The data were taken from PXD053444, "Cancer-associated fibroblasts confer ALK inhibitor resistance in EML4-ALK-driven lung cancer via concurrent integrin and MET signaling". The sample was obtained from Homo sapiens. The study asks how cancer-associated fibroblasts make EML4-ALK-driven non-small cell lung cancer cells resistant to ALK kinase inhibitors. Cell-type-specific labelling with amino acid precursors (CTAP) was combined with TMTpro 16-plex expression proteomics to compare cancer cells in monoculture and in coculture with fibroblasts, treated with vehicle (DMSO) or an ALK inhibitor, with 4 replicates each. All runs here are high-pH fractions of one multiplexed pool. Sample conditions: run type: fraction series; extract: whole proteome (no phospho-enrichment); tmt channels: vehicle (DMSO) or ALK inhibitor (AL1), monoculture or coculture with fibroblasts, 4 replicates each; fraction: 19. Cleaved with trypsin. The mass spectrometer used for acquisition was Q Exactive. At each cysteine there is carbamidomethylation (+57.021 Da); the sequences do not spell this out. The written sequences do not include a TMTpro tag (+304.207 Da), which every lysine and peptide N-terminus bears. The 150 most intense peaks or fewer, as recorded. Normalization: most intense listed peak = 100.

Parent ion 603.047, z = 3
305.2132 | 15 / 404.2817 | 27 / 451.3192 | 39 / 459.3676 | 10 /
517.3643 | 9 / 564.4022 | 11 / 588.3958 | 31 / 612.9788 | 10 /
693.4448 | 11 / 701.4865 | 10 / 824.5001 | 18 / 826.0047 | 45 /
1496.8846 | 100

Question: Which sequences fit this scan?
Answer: VLAIRQEELK
Assignment confidence: very high

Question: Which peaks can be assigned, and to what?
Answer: 451.3192 y1, 564.4022 y2, 693.4448 y3, 404.2817 b1, 517.3643 b2, 701.4865 b4, 305.2132 whole tag

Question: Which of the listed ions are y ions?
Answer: y1, y2 and y3.